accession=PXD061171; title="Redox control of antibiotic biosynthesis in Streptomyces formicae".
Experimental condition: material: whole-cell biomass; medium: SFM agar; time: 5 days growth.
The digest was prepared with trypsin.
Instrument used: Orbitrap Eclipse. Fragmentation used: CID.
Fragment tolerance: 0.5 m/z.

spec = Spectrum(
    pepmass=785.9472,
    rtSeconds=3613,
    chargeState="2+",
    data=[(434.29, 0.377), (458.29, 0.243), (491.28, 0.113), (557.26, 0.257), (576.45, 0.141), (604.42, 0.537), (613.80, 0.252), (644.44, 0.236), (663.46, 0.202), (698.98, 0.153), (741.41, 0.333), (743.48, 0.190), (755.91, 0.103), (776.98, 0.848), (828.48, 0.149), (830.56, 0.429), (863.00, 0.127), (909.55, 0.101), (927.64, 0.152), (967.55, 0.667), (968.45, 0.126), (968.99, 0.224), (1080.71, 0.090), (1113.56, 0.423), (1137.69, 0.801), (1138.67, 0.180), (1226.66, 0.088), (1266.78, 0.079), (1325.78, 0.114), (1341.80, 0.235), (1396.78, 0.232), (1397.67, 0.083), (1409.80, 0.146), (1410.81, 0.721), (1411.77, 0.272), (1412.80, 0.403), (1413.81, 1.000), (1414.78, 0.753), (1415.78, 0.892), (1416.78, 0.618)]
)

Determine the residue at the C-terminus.
R (arginine).

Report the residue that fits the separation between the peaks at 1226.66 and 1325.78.
For a gap of 99.12, the match is valine (V), with residue mass 99.07.

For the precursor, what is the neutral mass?
Taking the proton mass 1.00728 off the m/z and then multiplying by 2 gives 1569.880 Da.

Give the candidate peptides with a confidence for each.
{"(+304.21)-EGIHSVGELVAR": "99%"}

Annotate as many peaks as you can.
y4 at 458.29; y6 at 644.44; y7 at 743.48; y8 at 830.56; y9 at 967.55; y10 at 1080.71; y11 at 1137.69; b1 at 434.29; b2 at 491.28; b3 at 604.42; b4 at 741.41; b5 at 828.48; b6 at 927.64; b8 at 1113.56; b9 at 1226.66; b10 at 1325.78; b10++ at 663.46; b11 at 1396.78; b11++ at 698.98; b6-H2O at 909.55; a3 at 576.45; precursor-H2O++ at 776.98; y9 M+1 at 968.45; y11 M+1 at 1138.67; b11 M+1 at 1397.67

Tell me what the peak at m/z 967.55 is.
Peak m/z 967.55 -> y9: the last 9 residues (HSVGELVAR), charge 1+.

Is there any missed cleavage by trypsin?
Missed sites: 0.

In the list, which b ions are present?
b1, b2, b3, b4, b5, b6, b8, b9, b10 and b11.

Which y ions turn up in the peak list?
y4, y6, y7, y8, y9, y10 and y11.